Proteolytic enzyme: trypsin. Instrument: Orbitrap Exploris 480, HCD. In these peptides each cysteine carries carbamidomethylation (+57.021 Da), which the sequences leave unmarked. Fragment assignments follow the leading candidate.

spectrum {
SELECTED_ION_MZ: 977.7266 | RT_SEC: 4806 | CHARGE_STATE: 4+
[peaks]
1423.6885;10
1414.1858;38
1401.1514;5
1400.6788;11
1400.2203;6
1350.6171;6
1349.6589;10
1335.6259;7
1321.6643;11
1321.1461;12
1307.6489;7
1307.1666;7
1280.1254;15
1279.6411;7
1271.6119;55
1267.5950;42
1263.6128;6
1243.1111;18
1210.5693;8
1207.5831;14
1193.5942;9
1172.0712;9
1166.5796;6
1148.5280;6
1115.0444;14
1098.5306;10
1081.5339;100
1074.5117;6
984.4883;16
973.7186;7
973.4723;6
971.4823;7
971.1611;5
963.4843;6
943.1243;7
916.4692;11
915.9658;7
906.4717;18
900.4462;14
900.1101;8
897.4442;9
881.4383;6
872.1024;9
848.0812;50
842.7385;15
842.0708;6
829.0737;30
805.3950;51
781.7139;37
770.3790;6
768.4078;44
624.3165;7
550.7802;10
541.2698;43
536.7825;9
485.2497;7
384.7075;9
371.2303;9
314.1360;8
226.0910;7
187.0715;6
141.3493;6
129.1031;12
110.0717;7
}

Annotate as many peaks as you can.
485.2497 = y3, 768.4078 = y6, 384.7075 = y6 2+, 897.4442 = y7, 984.4883 = y8, 1081.5339 = y9, 541.2698 = y9 2+, 1210.5693 = y10, 1267.5950 = y11, 1423.6885 = y13, 906.4717 = b8, 963.4843 = b9, 550.7802 = b10 2+, 624.3165 = b11 2+, 770.3790 = b13 2+, 971.4823 = b16 2+, 1115.0444 = b19 2+, 1172.0712 = b20 2+, 781.7139 = b20 3+, 1207.5831 = b21 2+, 805.3950 = b21 3+, 1243.1111 = b22 2+, 829.0737 = b22 3+, 1271.6119 = b23 2+, 848.0812 = b23 3+, 1321.1461 = b24 2+, 1349.6589 = b25 2+, 900.1101 = b25 3+, 1414.1858 = b26 2+, 943.1243 = b26 3+, 973.4723 = p-NH3 4+, 187.0715 = int GE, 314.1360 = int EPS, 371.2303 = int VTGL, 110.0717 = H immonium, 900.4462 = b25 3+ isotope, 973.7186 = p-NH3 4+ isotope

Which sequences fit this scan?
YRVTGLTDGHFYEFRVSAENAAGVGEPSEPSVFYR
Conf.: near certain, 99%
Other contenders: none found

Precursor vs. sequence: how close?
The theoretical value, m/z 977.7223, yields a relative error of +4.4 ppm.

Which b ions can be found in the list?
b8, b9, b10, b11, b13, b16, b19, b20, b21, b22, b23, b24, b25 and b26.

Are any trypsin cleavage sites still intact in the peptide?
2, located after R2 and R15.

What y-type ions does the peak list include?
y3, y6, y7, y8, y9, y10, y11 and y13.